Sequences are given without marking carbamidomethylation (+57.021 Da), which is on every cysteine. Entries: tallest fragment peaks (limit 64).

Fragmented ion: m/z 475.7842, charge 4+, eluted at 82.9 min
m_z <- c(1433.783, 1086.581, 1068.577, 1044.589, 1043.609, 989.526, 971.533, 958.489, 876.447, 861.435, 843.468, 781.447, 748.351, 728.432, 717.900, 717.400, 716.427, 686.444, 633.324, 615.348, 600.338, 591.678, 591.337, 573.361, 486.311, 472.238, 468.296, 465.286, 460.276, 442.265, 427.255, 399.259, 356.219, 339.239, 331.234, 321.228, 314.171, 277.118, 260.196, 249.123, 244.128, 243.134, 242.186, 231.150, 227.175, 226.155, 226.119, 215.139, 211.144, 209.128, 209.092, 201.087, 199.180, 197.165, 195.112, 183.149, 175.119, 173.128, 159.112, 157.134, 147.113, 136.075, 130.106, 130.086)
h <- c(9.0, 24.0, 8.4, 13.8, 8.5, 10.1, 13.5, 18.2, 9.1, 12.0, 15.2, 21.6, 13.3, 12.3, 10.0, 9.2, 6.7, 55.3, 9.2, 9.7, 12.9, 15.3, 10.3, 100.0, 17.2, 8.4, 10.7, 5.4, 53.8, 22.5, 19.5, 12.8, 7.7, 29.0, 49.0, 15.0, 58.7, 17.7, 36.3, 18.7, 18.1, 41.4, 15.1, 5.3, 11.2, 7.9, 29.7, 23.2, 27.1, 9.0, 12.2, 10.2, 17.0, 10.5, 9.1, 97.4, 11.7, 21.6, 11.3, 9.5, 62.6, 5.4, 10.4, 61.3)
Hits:
1. KPIKFELDDKILEALK - very high, 99%
Modifications: none
Molecular formula: C89H150N20O25
Monoisotopic mass: 1899.1081 Da
Matched intensity: 78%
Residues whose order the peaks leave open: K1-P2, F5-L7
Ion assignments:
573.36: y5
183.15: internal PI-28
147.11: y1
130.09: y1-17
314.17: internal LEA
686.44: y6
460.28: y4
331.23: y3
243.13: internal EL
260.20: y2
339.24: b3
211.14: internal PI
1086.58: b9
215.14: internal EL-28
442.27: y4-18
781.45: y13(2+)
427.26: internal ILEA
249.12: internal FE-28
244.13: internal DK
277.12: internal FE
486.31: internal PIKF
199.18: internal IL-28
242.19: y2-18
321.23: b3-18
1044.59: y9
399.26: y7-17(2+)
728.43: internal PIKFEL
227.18: internal IL
201.09: internal EA
717.90: y12(2+) isotope
615.35: internal PIKFE
717.40: y12(2+)
209.13: b2-17
1433.78: y12
1068.58: b9-18
472.24: internal LDDK
226.16: b2
356.22: internal ILE
465.29: y8(2+)

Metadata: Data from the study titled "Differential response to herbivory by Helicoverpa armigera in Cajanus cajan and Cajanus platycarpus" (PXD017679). The sample was obtained from Cajanus cajan. The sample: material: leaf. The enzyme used for digestion was trypsin. Tandem mass spectra were obtained on Q Exactive HF.